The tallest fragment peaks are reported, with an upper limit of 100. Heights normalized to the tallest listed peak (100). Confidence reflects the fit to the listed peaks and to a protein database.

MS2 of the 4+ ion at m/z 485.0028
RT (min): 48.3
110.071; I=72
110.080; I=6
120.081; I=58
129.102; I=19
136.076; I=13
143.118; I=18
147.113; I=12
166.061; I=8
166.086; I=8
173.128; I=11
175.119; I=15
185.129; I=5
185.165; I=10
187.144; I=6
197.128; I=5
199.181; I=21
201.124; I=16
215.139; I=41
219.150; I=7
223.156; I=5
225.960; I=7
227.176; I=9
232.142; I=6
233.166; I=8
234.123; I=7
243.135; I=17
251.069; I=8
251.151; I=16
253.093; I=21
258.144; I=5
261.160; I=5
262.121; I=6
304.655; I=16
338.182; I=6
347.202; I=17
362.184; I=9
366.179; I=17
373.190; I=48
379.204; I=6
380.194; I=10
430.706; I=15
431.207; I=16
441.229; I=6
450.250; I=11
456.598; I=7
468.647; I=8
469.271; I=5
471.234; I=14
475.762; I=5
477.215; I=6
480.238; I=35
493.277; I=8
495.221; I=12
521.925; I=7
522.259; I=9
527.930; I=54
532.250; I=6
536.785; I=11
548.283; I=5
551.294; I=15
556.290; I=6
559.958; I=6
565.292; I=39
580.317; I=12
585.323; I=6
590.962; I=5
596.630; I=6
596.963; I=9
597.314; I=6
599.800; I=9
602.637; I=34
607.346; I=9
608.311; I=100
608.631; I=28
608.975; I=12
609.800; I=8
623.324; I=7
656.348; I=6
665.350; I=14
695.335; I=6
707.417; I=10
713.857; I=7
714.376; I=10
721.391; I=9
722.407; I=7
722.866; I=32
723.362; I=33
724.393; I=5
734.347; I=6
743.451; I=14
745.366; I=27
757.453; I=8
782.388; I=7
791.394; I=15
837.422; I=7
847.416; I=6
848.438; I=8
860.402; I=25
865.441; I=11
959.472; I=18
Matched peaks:
175.119: y1 +R
232.142: y2 +G
379.204: y3 +F
450.250: y4 +A
551.294: y5 +T
745.366: y7 +HG
373.190: y7^2
860.402: y8 +D
430.706: y8^2
959.472: y9 +V
480.238: y9^2
536.785: y10^2 +I
565.292: y11^2 +G
722.866: y14^2 +DIS
791.394: y15^2 +H
527.930: y15^3
608.631: y17^3 +EL
243.135: b2 +LE
493.277: b4 +LH
608.311: b5 +D
304.655: b5^2
721.391: b6 +I
865.441: b8 +SG
665.350: b12^2
362.184: y3-NH3
471.234: y9-H2O^2
556.290: y11-H2O^2
599.800: y12-H2O^2
713.857: y14-H2O^2
782.388: y15-H2O^2
656.348: b12-H2O^2
215.139: a2
173.128: internal-IS-CO
201.124: internal-IS
223.156: internal-LH-CO
251.151: internal-LH
253.093: internal-HD
258.144: internal-ISG
366.179: internal-LHD
380.194: internal-ELH
495.221: internal-ELHD
110.071: immonium H
120.081: immonium F
431.207: y8^2 isotope
723.362: y14^2 isotope
ID: LELHDISGIVDHGTAFGR (0.99)
Modified residues: none; Formula: C85H133N25O27; Theoretical neutral mass: 1935.9803 Da; Precursor error: +0.9 ppm; Matched intensity: 67%; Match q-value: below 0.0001; Precursor neutral mass: 1935.982 Da

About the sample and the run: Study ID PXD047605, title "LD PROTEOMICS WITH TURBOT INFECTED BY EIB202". The sample comes from Scophthalmus maximus. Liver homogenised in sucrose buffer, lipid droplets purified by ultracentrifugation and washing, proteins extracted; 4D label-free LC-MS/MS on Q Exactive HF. The protein sample was treated with trypsin for digestion. Precursors were fragmented using HCD; instrument: Q Exactive HF.